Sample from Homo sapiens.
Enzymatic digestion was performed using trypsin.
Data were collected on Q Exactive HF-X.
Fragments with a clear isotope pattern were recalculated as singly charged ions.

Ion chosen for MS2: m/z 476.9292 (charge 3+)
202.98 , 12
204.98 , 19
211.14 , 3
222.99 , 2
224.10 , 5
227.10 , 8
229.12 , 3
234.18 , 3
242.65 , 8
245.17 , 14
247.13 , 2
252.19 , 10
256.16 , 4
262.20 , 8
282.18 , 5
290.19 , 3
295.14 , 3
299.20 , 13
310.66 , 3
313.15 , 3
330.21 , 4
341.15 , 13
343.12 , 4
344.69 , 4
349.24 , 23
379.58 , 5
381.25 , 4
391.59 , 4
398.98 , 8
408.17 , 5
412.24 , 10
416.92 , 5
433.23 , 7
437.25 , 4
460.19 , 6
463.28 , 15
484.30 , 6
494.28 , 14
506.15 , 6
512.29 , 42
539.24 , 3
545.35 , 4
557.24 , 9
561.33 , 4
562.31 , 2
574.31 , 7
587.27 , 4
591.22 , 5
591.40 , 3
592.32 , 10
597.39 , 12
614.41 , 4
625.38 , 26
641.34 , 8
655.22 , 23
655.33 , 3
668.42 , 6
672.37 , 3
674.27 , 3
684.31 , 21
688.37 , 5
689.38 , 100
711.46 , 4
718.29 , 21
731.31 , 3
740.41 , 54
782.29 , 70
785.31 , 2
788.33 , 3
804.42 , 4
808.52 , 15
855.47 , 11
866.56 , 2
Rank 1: VR(+6)YSLDPENPTK(+4) (confidence 0.99)
Chemical formula: C56[13C]6H95[2H]4N17O21; Explained intensity: 49%; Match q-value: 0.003; Measured neutral mass: 1427.766 Da; Residues whose order the peaks leave open: V1-R2, Y3-S4, T11-K12
Peak annotations: 227.10: internal PE, 229.12: internal LD, 234.18: y2-18, 245.17: b2-17, 252.19: y2, 262.20: b2, 295.14: internal NPT-18, 313.15: internal NPT, 341.15: internal PEN, 349.24: y3, 463.28: y4, 484.30: a4, 494.28: b4-18, 512.29: b4, 539.24: internal PENPT, 574.31: y5-18, 592.32: y5, 597.39: a5, 625.38: b5, 689.38: y6, 740.41: b6